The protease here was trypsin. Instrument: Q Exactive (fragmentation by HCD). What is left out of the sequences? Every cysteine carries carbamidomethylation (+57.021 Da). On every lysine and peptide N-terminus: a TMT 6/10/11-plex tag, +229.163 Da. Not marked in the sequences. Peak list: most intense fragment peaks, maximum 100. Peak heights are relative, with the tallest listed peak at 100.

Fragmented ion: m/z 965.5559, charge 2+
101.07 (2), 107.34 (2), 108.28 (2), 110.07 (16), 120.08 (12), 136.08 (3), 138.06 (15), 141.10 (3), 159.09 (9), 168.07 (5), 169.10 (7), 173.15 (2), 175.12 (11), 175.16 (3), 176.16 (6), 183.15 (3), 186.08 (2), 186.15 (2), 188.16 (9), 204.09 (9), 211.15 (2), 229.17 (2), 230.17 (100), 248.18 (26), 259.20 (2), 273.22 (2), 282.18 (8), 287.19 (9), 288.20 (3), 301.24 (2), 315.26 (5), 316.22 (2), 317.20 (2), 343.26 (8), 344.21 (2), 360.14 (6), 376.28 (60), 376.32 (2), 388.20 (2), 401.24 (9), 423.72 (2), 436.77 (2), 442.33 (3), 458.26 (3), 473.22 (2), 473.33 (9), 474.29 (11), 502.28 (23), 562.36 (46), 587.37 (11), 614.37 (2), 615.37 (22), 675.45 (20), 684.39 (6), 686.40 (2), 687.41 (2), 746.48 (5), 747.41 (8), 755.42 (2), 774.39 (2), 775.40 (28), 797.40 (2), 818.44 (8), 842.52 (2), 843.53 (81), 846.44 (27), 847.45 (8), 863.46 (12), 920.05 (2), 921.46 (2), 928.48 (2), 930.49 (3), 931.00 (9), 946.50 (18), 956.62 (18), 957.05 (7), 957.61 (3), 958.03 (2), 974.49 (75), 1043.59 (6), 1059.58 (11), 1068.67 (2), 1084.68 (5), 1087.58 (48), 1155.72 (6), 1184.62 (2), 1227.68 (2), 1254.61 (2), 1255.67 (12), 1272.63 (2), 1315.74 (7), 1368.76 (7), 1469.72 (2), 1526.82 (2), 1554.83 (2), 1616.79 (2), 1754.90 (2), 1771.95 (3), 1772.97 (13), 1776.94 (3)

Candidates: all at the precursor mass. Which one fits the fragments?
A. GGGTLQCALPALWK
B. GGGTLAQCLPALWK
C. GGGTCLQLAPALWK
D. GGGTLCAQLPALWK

(D)
Matched b and y ion counts: 18 for A, 19 for B, 16 for C and 22 for D.

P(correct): 99%
Explained peaks:
- 101.07: imm. Q
- 141.10: int PA-28
- 159.09: imm. W
- 169.10: int PA
- 183.15: int LP-28
- 211.15: int LP
- 230.17: tag ion
- 259.20: a1
- 282.18: int LPA
- 287.19: b1
- 316.22: a2
- 344.21: b2
- 360.14: int CAQ
- 376.28: y1
- 401.24: b3
- 473.22: int LCAQ
- 474.29: a4
- 502.28: b4
- 562.36: y2
- 587.37: a5
- 615.37: b5
- 675.45: y3
- 746.48: y4
- 747.41: a6
- 775.40: b6
- 818.44: a7
- 843.53: y5
- 846.44: b7
- 946.50: a8
- 956.62: y6
- 957.05: p-17^2
- 974.49: b8
- 1059.58: a9
- 1084.68: y7
- 1087.58: b9
- 1155.72: y8
- 1184.62: b10
- 1227.68: a11
- 1255.67: b11
- 1315.74: y9
- 1368.76: b12
- 1554.83: b13